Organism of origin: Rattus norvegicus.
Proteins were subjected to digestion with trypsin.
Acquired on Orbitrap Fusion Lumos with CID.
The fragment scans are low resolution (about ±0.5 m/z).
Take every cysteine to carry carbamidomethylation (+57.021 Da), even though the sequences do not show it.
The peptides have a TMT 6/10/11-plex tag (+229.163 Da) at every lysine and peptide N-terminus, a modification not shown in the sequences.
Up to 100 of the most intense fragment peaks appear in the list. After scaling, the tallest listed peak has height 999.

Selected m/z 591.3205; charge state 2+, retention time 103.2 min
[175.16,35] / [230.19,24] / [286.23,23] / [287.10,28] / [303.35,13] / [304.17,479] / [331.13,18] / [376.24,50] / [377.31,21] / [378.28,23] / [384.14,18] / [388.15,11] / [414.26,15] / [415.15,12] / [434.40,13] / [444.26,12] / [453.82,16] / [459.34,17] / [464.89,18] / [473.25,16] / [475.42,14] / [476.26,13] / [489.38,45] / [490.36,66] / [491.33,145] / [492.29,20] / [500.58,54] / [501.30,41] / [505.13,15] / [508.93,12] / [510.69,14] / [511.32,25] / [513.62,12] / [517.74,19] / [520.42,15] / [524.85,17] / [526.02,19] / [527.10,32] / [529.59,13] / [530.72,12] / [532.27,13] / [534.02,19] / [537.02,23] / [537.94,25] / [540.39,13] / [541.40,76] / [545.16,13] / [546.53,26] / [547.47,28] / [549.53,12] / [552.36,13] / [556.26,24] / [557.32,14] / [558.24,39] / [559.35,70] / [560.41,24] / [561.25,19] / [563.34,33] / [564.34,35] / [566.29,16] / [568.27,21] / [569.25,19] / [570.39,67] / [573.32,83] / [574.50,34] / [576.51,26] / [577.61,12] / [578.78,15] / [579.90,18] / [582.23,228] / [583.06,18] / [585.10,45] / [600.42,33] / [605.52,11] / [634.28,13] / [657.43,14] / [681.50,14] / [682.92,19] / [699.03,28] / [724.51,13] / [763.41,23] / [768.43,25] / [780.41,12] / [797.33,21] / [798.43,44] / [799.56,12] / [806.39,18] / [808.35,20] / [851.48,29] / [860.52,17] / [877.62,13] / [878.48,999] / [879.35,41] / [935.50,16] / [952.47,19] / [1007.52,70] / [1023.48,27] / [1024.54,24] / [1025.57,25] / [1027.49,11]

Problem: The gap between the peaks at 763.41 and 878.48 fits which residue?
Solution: Delta = 115.07; match: aspartate (D) (residue mass 115.03).

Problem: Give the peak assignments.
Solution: 175.16: y1 | 304.17: y2 | 582.23: y4 | 851.48: y7 | 501.30: b3 | 600.42: b4 | 763.41: b5 | 878.48: b6 | 1007.52: b7 | 286.23: y2-H2O | 287.10: y2-NH3 | 564.34: y4-H2O | 583.06: y4 M+1 | 879.35: b6 M+1

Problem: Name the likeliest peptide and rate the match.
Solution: TGLVYDER (near certain)

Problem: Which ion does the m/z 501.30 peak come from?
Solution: Assignment for m/z 501.30: b3, i.e. the first 3 residues (TGL), charge 1+.